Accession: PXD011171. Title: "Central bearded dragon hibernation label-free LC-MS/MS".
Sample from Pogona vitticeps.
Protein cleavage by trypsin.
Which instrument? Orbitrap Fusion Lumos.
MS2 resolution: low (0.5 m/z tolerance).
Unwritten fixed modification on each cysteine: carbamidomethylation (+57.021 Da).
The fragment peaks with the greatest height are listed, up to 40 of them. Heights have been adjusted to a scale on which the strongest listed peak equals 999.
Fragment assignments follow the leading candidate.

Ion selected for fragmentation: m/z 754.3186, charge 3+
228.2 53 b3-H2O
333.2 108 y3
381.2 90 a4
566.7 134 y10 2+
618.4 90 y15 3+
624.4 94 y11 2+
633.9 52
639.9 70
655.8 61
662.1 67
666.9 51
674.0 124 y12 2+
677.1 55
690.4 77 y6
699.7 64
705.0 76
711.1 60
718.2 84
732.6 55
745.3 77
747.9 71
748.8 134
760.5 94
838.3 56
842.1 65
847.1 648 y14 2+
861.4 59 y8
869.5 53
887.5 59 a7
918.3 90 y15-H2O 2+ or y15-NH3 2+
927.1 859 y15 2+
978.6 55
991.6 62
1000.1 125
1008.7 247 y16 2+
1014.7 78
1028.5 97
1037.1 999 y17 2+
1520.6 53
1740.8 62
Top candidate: STGYCWCVDRDGNEIDGTR
Confidence: very high
Modified residues: only the fixed ones
Monoisotopic mass: 2259.9273 Da
Precursor mass error: +2.9 ppm
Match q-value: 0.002
Protein match: Nidogen-1 (NID1, A0A6J0T6Z0)
Protein's organism: Pogona vitticeps
Precursor neutral mass: 2259.934 Da